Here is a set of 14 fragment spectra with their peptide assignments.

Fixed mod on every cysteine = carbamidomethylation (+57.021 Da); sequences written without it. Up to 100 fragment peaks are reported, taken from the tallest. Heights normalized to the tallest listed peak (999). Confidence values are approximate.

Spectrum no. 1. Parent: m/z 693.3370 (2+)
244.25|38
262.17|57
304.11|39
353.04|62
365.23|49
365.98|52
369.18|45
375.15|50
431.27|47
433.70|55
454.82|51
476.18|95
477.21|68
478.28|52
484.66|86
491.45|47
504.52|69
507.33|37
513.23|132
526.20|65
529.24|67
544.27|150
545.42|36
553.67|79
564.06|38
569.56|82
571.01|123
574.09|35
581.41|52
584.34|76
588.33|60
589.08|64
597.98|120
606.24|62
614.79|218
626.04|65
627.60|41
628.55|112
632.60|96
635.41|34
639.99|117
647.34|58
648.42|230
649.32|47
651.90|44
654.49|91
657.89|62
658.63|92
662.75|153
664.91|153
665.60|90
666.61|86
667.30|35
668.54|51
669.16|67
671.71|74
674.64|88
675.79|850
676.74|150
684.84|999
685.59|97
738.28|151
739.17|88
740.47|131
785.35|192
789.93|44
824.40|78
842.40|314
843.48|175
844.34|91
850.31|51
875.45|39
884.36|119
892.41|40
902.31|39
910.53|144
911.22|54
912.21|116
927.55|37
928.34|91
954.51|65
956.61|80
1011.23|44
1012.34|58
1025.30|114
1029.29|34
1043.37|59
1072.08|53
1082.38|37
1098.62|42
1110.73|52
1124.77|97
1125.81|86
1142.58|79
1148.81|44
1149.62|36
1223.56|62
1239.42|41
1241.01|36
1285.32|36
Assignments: y2 262.17 | y3 375.15 | y4 476.18 | y6 648.42 | y7 785.35 | y8 842.40 | y11++ 571.01 | y13++ 664.91 | b5 431.27 | b6 544.27 | b8 738.28 | b10 910.53 | b12 1124.77 | b13 1239.42 | y8-H2O 824.40 | b6-H2O 526.20 | b7-NH3 584.34 | b10-H2O 892.41 | b6 13C 545.42 | y6 13C 649.32 | b8 13C 739.17 | y8 13C 843.48 | b12 13C 1125.81
Putative peptide: GTSGQLGHGDTLDK (99%)

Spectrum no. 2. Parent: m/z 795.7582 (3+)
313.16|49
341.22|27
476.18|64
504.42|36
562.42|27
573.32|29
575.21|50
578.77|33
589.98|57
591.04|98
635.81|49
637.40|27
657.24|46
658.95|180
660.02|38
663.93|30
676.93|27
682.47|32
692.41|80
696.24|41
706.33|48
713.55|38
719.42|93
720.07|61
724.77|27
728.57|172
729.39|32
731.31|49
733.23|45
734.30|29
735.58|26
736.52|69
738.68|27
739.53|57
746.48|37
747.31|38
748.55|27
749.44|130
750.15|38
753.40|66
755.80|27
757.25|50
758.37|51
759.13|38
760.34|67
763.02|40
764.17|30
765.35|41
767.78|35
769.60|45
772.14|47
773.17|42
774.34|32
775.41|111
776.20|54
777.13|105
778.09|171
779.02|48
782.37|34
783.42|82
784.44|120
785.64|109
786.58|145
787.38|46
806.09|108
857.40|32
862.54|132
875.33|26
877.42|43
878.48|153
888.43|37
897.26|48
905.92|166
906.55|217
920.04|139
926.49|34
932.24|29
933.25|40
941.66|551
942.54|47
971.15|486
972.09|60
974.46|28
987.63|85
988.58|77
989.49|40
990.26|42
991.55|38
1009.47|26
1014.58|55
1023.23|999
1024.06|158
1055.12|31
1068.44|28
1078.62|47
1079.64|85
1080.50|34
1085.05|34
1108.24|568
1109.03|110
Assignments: y13++ 692.41 | y14++ 749.44 | y15++ 806.09 | y16++ 862.54 | y17++ 905.92 | y18++ 941.66 | y19++ 1023.23 | y20++ 1079.64 | y21++ 1108.24 | b4 341.22 | b5 504.42 | b8 775.41 | b9 888.43
Putative peptide: AVGLYASLININAYHQPGVEAGK (99%)

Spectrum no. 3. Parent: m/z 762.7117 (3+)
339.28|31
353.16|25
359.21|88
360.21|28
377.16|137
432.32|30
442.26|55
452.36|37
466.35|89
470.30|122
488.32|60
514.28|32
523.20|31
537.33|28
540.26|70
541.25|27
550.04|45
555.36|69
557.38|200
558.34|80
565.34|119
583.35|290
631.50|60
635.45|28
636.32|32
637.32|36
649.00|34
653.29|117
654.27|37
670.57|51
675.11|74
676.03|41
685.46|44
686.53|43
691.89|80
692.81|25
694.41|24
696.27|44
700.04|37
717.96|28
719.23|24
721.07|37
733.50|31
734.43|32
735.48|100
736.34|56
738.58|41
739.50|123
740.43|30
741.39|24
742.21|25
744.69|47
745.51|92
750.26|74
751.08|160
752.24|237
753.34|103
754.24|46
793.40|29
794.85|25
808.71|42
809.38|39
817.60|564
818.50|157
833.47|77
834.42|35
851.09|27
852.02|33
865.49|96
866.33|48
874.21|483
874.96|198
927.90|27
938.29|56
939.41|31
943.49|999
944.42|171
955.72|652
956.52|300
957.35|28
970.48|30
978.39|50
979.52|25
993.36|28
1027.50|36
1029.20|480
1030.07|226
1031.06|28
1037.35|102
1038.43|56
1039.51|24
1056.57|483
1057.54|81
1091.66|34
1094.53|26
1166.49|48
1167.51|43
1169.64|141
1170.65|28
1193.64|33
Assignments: y3 359.21 | y5 557.38 | y6 670.57 | y7 833.47 | y8 970.48 | y9 1027.50 | y13++ 739.50 | y15++ 817.60 | y16++ 874.21 | y16+++ 583.35 | y17++ 955.72 | y18++ 1029.20 | b3 377.16 | b5 653.29 | b6 752.24 | b7 809.38 | b19++ 1056.57 | b6-NH3 735.48 | y5 13C 558.34 | b5 13C 654.27 | b6-NH3 13C 736.34 | b6 13C 753.34 | y7 13C 834.42
Putative peptide: NDFYLVGESYAGHYIPTLAR (99%)

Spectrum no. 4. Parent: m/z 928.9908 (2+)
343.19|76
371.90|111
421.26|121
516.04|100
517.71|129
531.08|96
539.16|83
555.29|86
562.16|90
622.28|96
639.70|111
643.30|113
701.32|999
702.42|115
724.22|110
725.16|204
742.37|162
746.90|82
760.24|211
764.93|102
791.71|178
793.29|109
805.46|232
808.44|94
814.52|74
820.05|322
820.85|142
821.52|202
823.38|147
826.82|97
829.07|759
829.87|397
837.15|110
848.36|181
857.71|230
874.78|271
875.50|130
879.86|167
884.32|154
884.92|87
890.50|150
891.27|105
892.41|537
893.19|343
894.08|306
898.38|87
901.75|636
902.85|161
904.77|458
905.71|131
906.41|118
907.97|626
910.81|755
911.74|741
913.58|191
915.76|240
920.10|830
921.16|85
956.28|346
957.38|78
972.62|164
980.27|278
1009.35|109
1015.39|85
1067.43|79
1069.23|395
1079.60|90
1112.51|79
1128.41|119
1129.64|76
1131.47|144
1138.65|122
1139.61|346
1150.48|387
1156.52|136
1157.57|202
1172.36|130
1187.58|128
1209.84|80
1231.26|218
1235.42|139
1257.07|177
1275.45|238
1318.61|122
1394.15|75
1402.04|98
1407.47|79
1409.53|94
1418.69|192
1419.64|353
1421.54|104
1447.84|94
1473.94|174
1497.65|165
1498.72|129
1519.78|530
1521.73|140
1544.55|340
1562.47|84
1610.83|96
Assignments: y7 701.32 | y8 814.52 | y9 901.75 | y10 972.62 | y12 1187.58 | y15 1418.69 | y16 1519.78 | y17++ 829.07 | b10 956.28 | b12 1156.52 | y3-H2O 343.19 | b4-H2O 421.26 | b15-H2O 1407.47 | a6 555.29 | parent-H2O++ 920.10 | y7 13C 702.42 | y9 13C 902.85 | b10 13C 957.38
Putative peptide: TVHTGSSNTASIPTAAITK (99%)

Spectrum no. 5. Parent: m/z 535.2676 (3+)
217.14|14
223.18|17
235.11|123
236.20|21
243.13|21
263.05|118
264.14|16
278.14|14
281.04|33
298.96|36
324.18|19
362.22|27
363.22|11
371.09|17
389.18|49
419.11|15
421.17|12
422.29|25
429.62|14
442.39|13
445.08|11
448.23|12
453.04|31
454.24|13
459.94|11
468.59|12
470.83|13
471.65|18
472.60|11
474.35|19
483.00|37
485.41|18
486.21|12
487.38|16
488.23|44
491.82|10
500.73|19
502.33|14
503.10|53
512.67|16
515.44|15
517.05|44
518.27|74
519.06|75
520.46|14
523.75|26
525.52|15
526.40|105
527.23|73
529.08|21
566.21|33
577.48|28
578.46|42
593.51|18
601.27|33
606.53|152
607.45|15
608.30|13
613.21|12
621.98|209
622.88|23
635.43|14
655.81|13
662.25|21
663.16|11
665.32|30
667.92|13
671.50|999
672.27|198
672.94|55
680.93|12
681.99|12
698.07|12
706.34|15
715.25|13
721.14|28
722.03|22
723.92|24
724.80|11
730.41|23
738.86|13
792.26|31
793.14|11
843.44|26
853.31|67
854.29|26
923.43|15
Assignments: y11++ 621.98 | y12++ 671.50 | b2 263.05 | b3 362.22 | a2 235.11
Putative peptide: YVVGDPDHSFQAIR (99%)

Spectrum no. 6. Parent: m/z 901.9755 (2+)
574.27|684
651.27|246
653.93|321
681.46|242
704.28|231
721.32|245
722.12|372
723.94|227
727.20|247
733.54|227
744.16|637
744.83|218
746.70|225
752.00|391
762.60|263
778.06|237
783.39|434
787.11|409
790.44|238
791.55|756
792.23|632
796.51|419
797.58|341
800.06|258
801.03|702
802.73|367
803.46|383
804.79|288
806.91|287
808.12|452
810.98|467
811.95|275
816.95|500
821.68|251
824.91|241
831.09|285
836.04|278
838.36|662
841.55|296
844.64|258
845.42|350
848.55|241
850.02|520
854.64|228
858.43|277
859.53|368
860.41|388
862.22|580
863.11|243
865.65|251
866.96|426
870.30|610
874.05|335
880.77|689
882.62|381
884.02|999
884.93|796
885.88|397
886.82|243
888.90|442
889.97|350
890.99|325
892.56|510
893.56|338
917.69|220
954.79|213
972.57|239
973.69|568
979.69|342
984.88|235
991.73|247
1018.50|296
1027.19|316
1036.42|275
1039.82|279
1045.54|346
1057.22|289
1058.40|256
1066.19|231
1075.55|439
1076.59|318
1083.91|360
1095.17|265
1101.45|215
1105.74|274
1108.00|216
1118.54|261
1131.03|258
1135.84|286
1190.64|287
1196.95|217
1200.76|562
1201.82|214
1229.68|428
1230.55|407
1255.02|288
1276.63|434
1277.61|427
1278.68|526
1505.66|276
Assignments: y8 859.53 | y9 972.57 | y10 1101.45 | y11 1229.68 | y13 1505.66 | y5 or b5 574.27 | y11 13C 1230.55
Putative peptide: VVVFEQEIDGLGGVWR (90%)

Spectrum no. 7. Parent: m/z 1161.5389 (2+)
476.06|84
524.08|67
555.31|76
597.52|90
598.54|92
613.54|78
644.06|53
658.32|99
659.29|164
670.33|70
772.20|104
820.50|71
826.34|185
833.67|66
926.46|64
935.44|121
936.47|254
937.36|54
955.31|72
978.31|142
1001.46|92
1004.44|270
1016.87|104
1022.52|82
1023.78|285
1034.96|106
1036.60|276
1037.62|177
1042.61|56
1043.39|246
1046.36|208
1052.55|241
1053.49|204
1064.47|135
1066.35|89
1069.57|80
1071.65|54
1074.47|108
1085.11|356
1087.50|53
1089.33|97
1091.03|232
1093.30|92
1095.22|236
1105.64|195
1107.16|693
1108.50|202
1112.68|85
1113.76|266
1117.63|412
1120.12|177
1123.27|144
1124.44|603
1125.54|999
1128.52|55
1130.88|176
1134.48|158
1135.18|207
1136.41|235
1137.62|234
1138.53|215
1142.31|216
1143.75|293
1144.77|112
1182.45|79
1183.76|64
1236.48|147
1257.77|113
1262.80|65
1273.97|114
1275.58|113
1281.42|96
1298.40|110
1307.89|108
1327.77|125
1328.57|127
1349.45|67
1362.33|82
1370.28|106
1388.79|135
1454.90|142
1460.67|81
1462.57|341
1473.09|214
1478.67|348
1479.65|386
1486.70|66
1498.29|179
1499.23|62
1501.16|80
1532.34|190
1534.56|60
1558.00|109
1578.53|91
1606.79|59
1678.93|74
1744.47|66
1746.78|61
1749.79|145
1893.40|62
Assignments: y6 658.32 | y7 772.20 | y8 935.44 | y9 1036.60 | y13 1478.67 | y15 1678.93 | y16 1749.79 | b12 1087.50 | y13-H2O 1460.67 | b7-H2O 555.31 | b10-H2O 826.34 | b11-H2O 955.31 | b12-H2O 1069.57 | y9 13C 1037.62 | y13 13C 1479.65
Putative peptide: GGQGESGATVENAQTYNNNLAAR (90%)

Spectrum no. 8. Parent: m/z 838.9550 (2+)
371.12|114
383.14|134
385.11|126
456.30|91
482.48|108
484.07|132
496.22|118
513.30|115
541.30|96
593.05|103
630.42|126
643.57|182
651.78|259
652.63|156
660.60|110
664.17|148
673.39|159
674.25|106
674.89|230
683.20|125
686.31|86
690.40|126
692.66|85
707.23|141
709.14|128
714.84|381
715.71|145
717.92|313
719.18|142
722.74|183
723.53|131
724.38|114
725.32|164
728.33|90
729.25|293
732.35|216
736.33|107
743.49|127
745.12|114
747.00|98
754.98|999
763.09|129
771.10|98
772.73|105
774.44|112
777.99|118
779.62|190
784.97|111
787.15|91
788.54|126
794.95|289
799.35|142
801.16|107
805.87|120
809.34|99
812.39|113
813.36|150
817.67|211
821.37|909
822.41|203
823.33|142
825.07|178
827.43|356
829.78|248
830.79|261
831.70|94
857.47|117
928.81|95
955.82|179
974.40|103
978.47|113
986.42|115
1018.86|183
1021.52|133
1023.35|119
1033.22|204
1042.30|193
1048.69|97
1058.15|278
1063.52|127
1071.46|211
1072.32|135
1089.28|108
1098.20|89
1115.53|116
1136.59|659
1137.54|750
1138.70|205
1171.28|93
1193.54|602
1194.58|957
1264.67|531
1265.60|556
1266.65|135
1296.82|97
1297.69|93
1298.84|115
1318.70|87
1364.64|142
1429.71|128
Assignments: y7 821.37 | y10 1136.59 | y11 1193.54 | y12 1264.67 | y14++ 717.92 | b5 484.07 | b6 541.30 | b13 1318.70 | a4 385.11 | a5 456.30 | a6 513.30 | y7 13C 822.41
Putative peptide: IEAVAGPAFVEYAIAR (99%)

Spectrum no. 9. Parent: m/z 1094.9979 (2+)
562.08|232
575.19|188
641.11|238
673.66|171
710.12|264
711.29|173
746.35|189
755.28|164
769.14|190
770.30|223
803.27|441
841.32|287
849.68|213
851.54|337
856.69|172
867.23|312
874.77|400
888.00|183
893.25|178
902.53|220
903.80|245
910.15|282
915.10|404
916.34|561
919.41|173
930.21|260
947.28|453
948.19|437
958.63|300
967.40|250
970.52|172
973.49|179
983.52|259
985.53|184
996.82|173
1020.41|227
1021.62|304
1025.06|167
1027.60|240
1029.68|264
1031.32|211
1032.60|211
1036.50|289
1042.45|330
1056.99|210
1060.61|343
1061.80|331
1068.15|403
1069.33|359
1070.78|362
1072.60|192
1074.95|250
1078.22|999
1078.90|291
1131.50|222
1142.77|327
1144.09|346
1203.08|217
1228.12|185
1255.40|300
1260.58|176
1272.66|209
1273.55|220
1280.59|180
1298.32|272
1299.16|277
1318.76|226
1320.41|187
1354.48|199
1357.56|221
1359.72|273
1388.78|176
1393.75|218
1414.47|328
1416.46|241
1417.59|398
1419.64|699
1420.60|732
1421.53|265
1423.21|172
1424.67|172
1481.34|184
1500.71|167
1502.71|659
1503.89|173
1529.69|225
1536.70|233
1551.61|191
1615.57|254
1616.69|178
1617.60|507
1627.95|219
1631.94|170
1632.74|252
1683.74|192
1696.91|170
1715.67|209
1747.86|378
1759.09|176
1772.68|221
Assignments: y6 710.12 | y7 841.32 | y12 1357.56 | y13 1414.47 | y15 1615.57 | b9 919.41 | b9-NH3 902.53 | y15 13C 1616.69
Putative peptide: VVYLVNSGSEANDMAMMMAR (90%)

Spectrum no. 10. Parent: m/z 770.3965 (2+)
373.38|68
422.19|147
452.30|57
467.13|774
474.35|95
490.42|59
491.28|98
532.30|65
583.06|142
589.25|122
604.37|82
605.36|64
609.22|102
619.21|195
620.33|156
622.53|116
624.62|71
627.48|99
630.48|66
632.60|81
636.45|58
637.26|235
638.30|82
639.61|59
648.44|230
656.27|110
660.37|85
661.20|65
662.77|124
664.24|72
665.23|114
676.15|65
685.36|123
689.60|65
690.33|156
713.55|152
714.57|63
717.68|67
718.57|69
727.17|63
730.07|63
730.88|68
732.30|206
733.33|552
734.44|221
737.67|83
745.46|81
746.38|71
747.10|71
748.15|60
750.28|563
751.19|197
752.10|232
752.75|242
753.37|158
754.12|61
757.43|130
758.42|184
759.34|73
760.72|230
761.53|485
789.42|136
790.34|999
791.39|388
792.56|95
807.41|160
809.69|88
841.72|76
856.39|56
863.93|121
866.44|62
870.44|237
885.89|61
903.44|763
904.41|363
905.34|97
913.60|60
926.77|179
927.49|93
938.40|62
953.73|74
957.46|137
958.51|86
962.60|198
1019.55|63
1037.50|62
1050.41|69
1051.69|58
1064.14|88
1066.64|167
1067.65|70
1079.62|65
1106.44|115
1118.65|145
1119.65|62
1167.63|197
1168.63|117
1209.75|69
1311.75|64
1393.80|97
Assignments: y3 422.19 | y6 733.33 | y7 790.34 | y8 903.44 | y8++ 452.30 | y9 1066.64 | y10 1167.63 | y11++ 648.44 | b5 637.26 | b6 750.28 | b7 807.41 | b9 1019.55 | b10 1118.65 | b5-H2O 619.21 | b6-H2O 732.30 | b7-H2O 789.42 | a5 609.22 | parent-H2O++ 761.53 | b5 13C 638.30 | y6 13C 734.44 | b6 13C 751.19 | y7 13C 791.39 | y9 13C 1067.65 | b10 13C 1119.65 | y10 13C 1168.63
Putative peptide: MLQTYLGPDVFQK (99%)

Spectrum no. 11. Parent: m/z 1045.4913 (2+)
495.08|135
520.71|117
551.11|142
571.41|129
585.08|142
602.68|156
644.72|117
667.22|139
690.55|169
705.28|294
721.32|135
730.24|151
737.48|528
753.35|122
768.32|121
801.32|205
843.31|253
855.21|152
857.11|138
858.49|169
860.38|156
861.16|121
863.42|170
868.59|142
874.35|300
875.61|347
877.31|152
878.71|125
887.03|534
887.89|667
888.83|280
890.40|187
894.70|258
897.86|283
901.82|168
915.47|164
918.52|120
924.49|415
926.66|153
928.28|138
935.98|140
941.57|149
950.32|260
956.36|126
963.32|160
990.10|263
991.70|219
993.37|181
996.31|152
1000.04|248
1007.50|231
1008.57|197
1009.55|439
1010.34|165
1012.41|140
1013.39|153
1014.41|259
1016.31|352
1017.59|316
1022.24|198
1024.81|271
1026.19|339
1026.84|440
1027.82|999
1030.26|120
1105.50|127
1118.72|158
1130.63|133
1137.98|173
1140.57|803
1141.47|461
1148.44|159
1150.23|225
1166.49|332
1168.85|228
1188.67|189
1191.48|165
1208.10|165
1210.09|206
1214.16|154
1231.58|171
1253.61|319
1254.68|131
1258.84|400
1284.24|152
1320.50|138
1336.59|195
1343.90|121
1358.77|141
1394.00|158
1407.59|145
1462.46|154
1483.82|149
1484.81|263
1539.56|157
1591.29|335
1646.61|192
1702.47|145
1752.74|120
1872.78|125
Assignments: y9 924.49 | y11 1140.57 | y12 1253.61 | y14 1483.82 | b8 950.32 | b10 1166.49 | b17 1872.78 | b10-H2O 1148.44 | b12-H2O 1336.59 | y11 13C 1141.47 | y12 13C 1254.68
Putative peptide: ESNLYTEISEGMNAYGIAK (90%)

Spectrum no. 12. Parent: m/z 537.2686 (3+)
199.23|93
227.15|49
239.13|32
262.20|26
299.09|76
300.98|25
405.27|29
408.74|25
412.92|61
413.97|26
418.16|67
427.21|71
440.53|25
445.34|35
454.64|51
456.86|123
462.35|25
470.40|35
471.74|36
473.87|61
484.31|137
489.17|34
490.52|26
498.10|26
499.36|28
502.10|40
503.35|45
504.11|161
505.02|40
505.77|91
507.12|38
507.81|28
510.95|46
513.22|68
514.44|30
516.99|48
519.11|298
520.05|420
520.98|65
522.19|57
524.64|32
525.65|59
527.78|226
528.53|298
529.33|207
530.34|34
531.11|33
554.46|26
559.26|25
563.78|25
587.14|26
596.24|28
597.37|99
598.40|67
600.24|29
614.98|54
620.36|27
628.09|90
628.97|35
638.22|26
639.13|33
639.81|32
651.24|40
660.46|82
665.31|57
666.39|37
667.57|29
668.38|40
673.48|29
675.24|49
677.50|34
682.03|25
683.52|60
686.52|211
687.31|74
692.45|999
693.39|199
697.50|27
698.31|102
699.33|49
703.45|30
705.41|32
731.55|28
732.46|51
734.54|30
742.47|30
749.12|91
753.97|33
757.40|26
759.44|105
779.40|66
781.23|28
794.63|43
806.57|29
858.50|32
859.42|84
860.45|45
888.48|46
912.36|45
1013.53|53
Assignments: y4 484.31 | y5 597.37 | y6 668.38 | y8++ 456.86 | y12++ 686.52 | b2 239.13 | b6 698.31 | b9 1013.53 | b6 13C 699.33
Putative peptide: THACVEPFAIATHR (90%)

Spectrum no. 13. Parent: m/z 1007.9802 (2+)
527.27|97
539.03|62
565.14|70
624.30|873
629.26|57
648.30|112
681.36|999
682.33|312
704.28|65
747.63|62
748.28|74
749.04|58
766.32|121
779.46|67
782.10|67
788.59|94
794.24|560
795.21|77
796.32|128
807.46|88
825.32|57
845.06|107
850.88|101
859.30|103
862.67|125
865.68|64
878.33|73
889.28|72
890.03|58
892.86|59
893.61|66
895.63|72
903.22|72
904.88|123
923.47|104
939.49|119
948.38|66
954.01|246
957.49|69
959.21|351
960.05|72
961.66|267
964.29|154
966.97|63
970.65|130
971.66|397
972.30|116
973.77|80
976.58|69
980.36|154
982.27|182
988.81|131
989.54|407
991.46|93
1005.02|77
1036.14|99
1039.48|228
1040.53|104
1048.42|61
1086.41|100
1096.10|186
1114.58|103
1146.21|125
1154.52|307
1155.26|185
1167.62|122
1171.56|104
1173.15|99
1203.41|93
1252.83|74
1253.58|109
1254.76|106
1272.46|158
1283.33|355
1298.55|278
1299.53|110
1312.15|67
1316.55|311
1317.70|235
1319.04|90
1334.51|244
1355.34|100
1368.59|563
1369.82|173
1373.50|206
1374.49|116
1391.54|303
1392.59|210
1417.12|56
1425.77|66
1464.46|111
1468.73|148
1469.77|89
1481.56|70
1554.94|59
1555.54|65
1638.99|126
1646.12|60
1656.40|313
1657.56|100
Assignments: y5 527.27 | y6 624.30 | y7 681.36 | y8 794.24 | y11 1039.48 | y12 1154.52 | y13 1253.58 | y14 1368.59 | y18++ 892.86 | y19++ 957.49 | b13 1334.51 | b14 1391.54 | b6-H2O 629.26 | b12-H2O 1203.41 | b13-H2O 1316.55 | b14-H2O 1373.50 | a9 948.38 | y7 13C 682.33 | y8 13C 795.21 | y11 13C 1040.53 | y13 13C 1254.76 | b13-H2O 13C 1317.70 | b14-H2O 13C 1374.49 | b14 13C 1392.59
Putative peptide: TEETSVDVDSSAIGPPAPSR (99%)

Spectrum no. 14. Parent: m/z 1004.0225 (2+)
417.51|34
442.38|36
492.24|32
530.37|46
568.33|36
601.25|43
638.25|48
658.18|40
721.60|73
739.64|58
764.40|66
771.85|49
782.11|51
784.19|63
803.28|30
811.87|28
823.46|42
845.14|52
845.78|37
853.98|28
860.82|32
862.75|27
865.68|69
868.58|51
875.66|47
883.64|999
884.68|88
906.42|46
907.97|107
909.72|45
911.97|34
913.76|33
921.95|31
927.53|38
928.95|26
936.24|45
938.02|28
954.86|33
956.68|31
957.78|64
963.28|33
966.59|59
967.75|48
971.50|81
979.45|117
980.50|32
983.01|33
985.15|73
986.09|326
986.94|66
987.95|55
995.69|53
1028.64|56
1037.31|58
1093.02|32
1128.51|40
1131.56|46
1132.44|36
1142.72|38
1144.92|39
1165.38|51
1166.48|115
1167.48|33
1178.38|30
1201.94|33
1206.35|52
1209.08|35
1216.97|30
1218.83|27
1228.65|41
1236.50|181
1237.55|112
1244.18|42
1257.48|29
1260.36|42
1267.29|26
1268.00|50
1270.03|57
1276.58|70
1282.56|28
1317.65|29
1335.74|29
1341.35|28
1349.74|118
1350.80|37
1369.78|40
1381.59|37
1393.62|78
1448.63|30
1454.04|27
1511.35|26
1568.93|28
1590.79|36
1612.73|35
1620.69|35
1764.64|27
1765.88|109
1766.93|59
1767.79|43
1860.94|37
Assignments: y6 638.25 | y9 979.45 | y11 1236.50 | y12 1349.74 | y13 1448.63 | y16 1765.88 | y16++ 883.64 | b9 1028.64 | b10 1142.72 | b12 1369.78 | b15 1568.93 | b17 1860.94 | y4-H2O 492.24 | y9 13C 980.50 | y11 13C 1237.55 | y12 13C 1350.80 | y16 13C 1766.93
Putative peptide: LQPGYVIAWNNLGAAYEK (99%)

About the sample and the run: The material is from Ceratopteris richardii. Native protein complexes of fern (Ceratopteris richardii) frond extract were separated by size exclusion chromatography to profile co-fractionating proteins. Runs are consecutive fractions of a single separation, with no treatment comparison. Proteins were subjected to digestion with trypsin. Measurements were performed with Orbitrap Fusion as the instrument. Low-resolution MS/MS; allow 0.5 m/z on fragment masses.